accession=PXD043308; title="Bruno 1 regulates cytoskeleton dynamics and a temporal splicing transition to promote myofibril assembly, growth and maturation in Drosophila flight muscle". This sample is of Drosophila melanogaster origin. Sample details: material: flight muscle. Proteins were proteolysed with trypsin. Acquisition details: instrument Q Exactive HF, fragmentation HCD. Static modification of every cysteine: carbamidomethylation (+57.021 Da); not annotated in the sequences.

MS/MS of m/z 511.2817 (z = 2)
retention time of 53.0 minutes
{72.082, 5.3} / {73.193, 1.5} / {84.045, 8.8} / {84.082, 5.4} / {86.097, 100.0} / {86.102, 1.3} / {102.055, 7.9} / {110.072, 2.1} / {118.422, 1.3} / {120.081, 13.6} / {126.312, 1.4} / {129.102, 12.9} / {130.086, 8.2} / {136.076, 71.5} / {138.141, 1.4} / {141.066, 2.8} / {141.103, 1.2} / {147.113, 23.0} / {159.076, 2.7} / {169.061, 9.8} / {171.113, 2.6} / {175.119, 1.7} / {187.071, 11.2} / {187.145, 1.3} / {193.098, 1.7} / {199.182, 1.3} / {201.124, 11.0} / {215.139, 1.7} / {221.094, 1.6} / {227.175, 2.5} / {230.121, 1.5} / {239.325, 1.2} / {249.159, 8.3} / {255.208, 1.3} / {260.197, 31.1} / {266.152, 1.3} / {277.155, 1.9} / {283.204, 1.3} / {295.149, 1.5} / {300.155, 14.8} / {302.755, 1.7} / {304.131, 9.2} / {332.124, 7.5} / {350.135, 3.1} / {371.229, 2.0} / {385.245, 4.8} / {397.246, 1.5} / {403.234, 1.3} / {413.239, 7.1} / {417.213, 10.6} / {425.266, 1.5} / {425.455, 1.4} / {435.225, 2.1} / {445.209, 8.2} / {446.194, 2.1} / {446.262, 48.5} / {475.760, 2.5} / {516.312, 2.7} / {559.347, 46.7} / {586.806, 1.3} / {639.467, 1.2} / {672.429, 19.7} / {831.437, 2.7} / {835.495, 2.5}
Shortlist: {"EGYLLGEIK": "99%"}
Modified residues: none; Error: -0.3 ppm; Explained intensity: 82%
Ion assignments: 84.045 = immonium E-H2O | 84.082 = immonium K-NH3 | 86.097 = immonium L/I | 102.055 = a1 | 129.102 = y1-H2O | 130.086 = y1-NH3 | 136.076 = immonium Y | 147.113 = y1 | 159.076 = a2 | 169.061 = b2-H2O | 171.113 = LG internal | 187.071 = b2 | 193.098 = GY-CO internal | 199.182 = LL-CO internal | 221.094 = GY internal | 227.175 = LL internal | 249.159 = YL-CO internal | 260.197 = y2 | 277.155 = YL internal | 300.155 = LGE internal | 332.124 = b3-H2O | 350.135 = b3 | 371.229 = y3-H2O | 413.239 = LLGE internal | 445.209 = b4-H2O | 446.262 = y4 | 559.347 = y5 | 672.429 = y6 | 835.495 = y7